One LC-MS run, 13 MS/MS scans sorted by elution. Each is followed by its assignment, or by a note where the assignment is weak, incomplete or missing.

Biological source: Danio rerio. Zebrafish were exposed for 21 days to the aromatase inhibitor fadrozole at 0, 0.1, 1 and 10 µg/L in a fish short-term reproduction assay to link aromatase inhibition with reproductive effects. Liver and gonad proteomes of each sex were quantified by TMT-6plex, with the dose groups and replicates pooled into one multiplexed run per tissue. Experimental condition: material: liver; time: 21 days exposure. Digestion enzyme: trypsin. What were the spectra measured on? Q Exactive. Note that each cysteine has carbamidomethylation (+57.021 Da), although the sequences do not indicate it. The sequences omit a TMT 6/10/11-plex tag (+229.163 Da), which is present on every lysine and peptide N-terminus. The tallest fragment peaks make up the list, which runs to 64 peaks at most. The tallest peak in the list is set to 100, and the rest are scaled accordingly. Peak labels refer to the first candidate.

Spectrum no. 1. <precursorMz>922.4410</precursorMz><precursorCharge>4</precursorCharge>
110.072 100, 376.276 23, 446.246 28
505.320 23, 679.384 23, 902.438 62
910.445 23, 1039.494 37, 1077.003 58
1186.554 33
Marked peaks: {"imm H": 110.072, "y7": 1039.494, "y8": 1186.554, "b2": 446.246, "y1": 376.276, "y6": 910.445, "y2": 505.320, "y4": 679.384}
Sequences that fit:
1. TDREVIASGNTEEGNYGEVIHFECASSEK | high
Chemical formula: C150[13C]8H246N40[15N]2O57S
Source protein: Complement factor H (cfh, E2FHP4)
Location: 149-177
Organism: Danio rerio

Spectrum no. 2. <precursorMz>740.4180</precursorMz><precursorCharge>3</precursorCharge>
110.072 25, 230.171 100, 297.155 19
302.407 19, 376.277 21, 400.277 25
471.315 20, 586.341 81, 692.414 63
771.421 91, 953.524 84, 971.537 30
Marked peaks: {"whole tag": 230.171, "b6": 771.421, "b8-H2O": 953.524, "b4": 586.341, "y4": 692.414, "b8": 971.537, "b2": 400.277, "y1": 376.277, "b3": 471.315, "internal-PAQ": 297.155}
Sequences that fit:
1. VAADQGLSLPAQFSTQK | high
Chemical formula: C93[13C]8H165N23[15N]2O30
Source protein: Bifunctional epoxide hydrolase 2 (ephx2, Q5PRC6)
Location: 73-89
Organism: Danio rerio

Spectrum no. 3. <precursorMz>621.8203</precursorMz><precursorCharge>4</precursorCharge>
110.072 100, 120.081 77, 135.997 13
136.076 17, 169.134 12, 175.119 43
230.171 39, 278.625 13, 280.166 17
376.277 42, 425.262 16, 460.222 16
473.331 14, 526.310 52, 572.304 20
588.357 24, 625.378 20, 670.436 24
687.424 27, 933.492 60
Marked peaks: {"imm H": 110.072, "imm F": 120.081, "b7": 933.492, "y4": 526.310, "y1": 175.119, "whole tag": 230.171, "b5": 687.424, "b4": 588.357, "y5": 625.378, "y3": 425.262}
Sequences that fit:
1. SLGTVMDHTPVTFEDVTIHR | high
Chemical formula: C106[13C]4H175N28[15N]O34S
Source protein: Fatty acid synthase (fasn, A0AC58GYB1)
Location: 903-922
Organism: Danio rerio

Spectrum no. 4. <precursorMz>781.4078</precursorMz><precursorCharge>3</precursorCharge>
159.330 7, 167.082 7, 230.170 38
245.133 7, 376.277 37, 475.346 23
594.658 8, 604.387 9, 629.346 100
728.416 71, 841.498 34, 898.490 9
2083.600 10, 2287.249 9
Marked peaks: {"b5": 629.346, "b6": 728.416, "whole tag": 230.170, "y1": 376.277, "b7": 841.498, "y2": 475.346, "y5": 898.490, "y3": 604.387, "internal-IM": 245.133}
Sequences that fit:
1. AAAADVIMSSNPSYMEVK | high
Chemical formula: C96[13C]8H170N22[15N]2O32S2
Source protein: Microsomal triglyceride transfer protein large subunit (mttp, A0A0R4IVV0)
Location: 539-556
Organism: Danio rerio

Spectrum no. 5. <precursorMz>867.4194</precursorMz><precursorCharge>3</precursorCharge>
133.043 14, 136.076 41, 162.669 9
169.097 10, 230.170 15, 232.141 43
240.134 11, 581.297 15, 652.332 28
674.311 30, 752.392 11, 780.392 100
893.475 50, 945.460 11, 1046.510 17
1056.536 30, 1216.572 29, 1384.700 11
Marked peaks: {"b5": 780.392, "b6": 893.475, "y2": 232.141, "imm Y": 136.076, "y6": 674.311, "b7": 1056.536, "b8": 1216.572, "b4": 652.332, "y10": 1046.510, "whole tag": 230.170, "b3": 581.297, "imm C(cam)": 133.043, "y9": 945.460, "y14": 1384.700, "internal-PAA": 240.134, "a5": 752.392, "internal-PA": 169.097}
Sequences that fit:
1. MYGAQIYCPAAVTGLTPTEDGR | high
Chemical formula: C110[13C]4H179N28[15N]O36S2
Source protein: Dimethylglycine dehydrogenase, mitochondrial (dmgdh, A0AC58IBU5)
Location: 206-227
Organism: Danio rerio

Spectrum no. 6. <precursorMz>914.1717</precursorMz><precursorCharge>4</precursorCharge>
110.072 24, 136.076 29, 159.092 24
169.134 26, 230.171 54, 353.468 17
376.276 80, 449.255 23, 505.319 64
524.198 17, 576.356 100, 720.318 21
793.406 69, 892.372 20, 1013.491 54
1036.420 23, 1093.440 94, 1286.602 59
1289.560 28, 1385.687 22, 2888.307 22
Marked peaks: {"y3": 576.356, "b9": 1093.440, "y1": 376.276, "y5": 793.406, "y2": 505.319, "y9": 1286.602, "y7": 1013.491, "whole tag": 230.171, "imm Y": 136.076, "b11": 1289.560, "imm W": 159.092, "imm H": 110.072, "b8": 1036.420, "b4": 720.318, "b6": 892.372}
Sequences that fit:
1. DSCQGDSGGPVVCNGELHGIVSWGYGCAEK | high
Chemical formula: C148[13C]8H239N41[15N]2O52S3
Source protein: trypsin (prss59.1, F1R894)
Location: 190-219
Organism: Danio rerio

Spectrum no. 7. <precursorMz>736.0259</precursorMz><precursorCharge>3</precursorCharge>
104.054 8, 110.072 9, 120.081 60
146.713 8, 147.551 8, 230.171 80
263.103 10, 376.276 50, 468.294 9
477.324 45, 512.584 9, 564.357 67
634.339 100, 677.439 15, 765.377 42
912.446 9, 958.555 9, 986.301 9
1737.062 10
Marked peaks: {"b4": 634.339, "whole tag": 230.171, "y3": 564.357, "imm F": 120.081, "y1": 376.276, "y2": 477.324, "b5": 765.377, "y4": 677.439, "internal-FD": 263.103, "b6": 912.446, "imm M": 104.054}
Sequences that fit:
1. AAFDMFDTDGGGDISTK | high
Chemical formula: C90[13C]8H150N20[15N]2O33S

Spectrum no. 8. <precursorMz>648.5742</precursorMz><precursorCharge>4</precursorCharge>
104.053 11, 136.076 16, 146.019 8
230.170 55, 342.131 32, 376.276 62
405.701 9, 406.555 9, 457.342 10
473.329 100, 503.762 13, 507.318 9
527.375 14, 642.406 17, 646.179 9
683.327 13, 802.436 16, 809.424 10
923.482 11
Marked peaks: {"y2": 473.329, "y1": 376.276, "whole tag": 230.170, "internal-PED": 342.131, "imm Y": 136.076, "b8-H2O 2+": 503.762, "b11 2+": 683.327, "b7": 923.482, "imm M": 104.053, "b6 2+": 405.701}
Sequences that fit:
1. AAHGDEITPEDVMSAAMYPK | high
Chemical formula: C107[13C]8H181N25[15N]2O36S2
Source protein: Pyruvate carboxylase (pcxb, F1QYZ6)
Location: 998-1017
Organism: Danio rerio

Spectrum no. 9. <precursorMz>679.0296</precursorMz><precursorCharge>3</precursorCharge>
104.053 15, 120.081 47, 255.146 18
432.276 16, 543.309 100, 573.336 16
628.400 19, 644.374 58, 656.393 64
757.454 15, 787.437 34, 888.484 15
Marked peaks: {"b4": 543.309, "b5": 656.393, "y6": 644.374, "imm F": 120.081, "b6": 787.437, "a5": 628.400, "y2-NH3": 255.146, "y5": 573.336, "y7": 757.454, "imm M": 104.053, "b7": 888.484}
Sequences that fit:
1. AGGQIMTFDQLALTSPR | high
Chemical formula: C86[13C]4H148N23[15N]O27S
Source protein: Ribosomal protein L18 (rpl18, Q6DGL0)
Location: 116-132
Organism: Danio rerio

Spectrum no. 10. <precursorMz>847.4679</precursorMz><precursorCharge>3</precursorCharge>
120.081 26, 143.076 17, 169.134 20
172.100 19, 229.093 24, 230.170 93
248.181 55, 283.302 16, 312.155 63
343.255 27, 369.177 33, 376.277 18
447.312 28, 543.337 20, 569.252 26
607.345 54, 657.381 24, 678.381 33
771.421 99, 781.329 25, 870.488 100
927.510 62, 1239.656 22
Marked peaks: {"b6": 870.488, "b5": 771.421, "whole tag": 230.170, "internal-PVD": 312.155, "b7": 927.510, "y3": 607.345, "internal-GPVD": 369.177, "y4": 678.381, "y2": 447.312, "internal-NN": 229.093, "b4": 657.381, "b3": 543.337, "y1": 376.277}
Sequences that fit:
1. EALNNVGPVDLLVNNAACAK | high
Chemical formula: C104[13C]8H188N28[15N]2O34S
Source protein: L-xylulose reductase isoform X1 (dcxr, A0AC58GVH4)
Location: 69-88
Organism: Danio rerio

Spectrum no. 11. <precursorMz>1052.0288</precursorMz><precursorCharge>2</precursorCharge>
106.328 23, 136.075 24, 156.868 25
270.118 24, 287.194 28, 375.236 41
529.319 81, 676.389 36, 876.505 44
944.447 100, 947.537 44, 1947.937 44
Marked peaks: {"y7": 944.447, "b3": 529.319, "b6": 876.505, "b7": 947.537, "y3": 375.236, "b4": 676.389, "b1": 287.194, "imm Y": 136.075}
Sequences that fit:
1. GLEFLSAPDNYYESLR | high
Chemical formula: C93[13C]4H144N21[15N]O30

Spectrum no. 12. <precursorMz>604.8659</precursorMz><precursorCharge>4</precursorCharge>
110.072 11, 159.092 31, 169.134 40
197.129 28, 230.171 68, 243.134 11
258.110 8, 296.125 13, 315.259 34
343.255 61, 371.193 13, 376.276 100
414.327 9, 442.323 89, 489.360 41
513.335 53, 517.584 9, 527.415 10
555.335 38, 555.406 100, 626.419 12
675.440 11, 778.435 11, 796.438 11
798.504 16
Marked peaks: {"y1": 376.276, "b3": 555.406, "b2": 442.323, "whole tag": 230.171, "b1": 343.255, "y2": 513.335, "internal-PV-CO": 169.134, "a1": 315.259, "internal-PV": 197.129, "y5": 798.504, "internal-LEQ": 371.193, "y3": 626.419, "imm H": 110.072, "internal-LE": 243.134, "a3": 527.415, "a2": 414.327, "internal-EQ": 258.110}
Sequences that fit:
1. IVLPTDAPVLEQITALHK | high
Chemical formula: C106[13C]8H192N24[15N]2O30
Source protein: Beta-ureidopropionase (upb1, Q7T395)
Location: 81-98
Organism: Danio rerio

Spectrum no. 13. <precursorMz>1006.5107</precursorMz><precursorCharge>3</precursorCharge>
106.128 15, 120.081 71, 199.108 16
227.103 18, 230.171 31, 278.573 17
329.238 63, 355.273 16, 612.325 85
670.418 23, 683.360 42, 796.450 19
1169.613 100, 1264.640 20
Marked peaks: {"y10": 1169.613, "y5": 612.325, "imm F": 120.081, "b1": 329.238, "y6": 683.360, "whole tag": 230.171, "b4": 670.418, "y7": 796.450, "internal-PE": 227.103, "internal-PE-CO": 199.108}
Sequences that fit:
1. VPLMTGVTDDDGGFTLPEFIAPPGWR | low